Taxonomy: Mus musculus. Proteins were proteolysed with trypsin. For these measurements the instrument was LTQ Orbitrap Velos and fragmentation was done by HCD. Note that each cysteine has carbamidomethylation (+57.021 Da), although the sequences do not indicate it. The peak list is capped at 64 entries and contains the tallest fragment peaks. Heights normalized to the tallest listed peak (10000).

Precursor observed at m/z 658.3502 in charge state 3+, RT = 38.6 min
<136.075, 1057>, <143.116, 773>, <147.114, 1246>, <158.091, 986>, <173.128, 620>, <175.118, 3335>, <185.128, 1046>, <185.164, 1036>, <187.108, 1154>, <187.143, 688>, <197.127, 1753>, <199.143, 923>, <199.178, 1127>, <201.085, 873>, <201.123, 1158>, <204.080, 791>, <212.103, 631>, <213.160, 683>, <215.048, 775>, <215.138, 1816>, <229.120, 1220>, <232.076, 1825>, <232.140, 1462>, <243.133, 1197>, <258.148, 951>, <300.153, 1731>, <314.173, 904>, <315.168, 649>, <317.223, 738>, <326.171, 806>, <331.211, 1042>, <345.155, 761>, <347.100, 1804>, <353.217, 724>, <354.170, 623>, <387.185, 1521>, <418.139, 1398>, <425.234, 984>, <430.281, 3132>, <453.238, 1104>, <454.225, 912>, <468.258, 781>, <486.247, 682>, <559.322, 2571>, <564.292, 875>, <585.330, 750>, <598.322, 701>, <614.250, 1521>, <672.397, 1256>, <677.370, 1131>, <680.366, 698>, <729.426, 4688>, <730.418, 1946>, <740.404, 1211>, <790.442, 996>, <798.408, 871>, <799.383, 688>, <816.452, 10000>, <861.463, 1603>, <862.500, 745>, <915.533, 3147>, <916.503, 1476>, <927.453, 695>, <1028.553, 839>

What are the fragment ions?
y1-NH3 158.091; y1 175.118; internal LA 185.128; internal LV-CO 185.164; internal VS 187.108; internal IT-CO 187.143; internal IT-H2O 197.127; internal VV 199.143; internal AE 201.085; internal DI-CO 201.123; a2 204.080; internal LV 213.160; internal IT 215.138; internal DI 229.120; b2 232.076; y2 232.140; internal EL 243.133; internal SGL 258.148; internal LAE 314.173; y3 331.211; internal CAD 347.100; internal SGLE 387.185; b4 418.139; y4 430.281; y5 559.322; b6-H2O 614.250; y6 672.397; y7 729.426; y8 816.452; y17-H2O++ 862.500; y9 915.533

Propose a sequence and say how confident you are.
ACADITLAELVSGLEVVGR, 99%

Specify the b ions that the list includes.
b2 and b4.

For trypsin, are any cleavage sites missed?
Missed cleavages: none.

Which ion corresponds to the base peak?
Identity of m/z 816.452: y8 - the last 8 residues (SGLEVVGR), charge 1+.

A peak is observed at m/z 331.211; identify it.
m/z 331.211 is y3: the last 3 residues (VGR), charge 1+.